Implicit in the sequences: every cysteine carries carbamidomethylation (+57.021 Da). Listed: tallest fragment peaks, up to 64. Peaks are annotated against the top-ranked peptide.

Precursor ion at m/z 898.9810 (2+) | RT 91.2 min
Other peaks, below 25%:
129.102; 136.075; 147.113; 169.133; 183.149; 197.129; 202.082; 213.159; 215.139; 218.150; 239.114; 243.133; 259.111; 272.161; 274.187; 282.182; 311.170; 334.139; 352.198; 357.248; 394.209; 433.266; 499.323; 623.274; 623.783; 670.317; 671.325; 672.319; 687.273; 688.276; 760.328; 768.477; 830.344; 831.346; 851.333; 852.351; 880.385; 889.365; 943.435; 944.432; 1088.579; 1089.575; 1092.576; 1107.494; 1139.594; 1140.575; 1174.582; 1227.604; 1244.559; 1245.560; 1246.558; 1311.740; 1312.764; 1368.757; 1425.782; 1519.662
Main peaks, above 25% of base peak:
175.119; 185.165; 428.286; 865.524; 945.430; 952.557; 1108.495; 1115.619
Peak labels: y(1) +R at 175.119; y(2) +V at 274.187; y(7) at 768.477; y(8) +P at 865.524; y(8)^2 at 433.266; y(9) +S at 952.557; y(10) +Y at 1115.619; y(12) +PV at 1311.740; y(13) +G at 1368.757; y(14) +G at 1425.782; b(2) +LE at 243.133; a(2) at 215.139; internal GGPV at 311.170; internal PPAQ at 394.209; imm(Y) at 136.075
Candidate sequences: {"LEEGGPVYSPPAQVVVR": "near certain, 99%"}
Mods: none; Formula: C81H129N21O25; Precursor error: +0.3 ppm; Cleavages seen: 10 of 16; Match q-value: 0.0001; Protein's organism: Mus musculus; Order taken from the database: L1-E2, P6-V7, P11-V15

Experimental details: This sample is of Mus musculus origin. The sample: genotype: wild type. The digestion used trypsin. Data were collected with HCD fragmentation on Q Exactive Plus.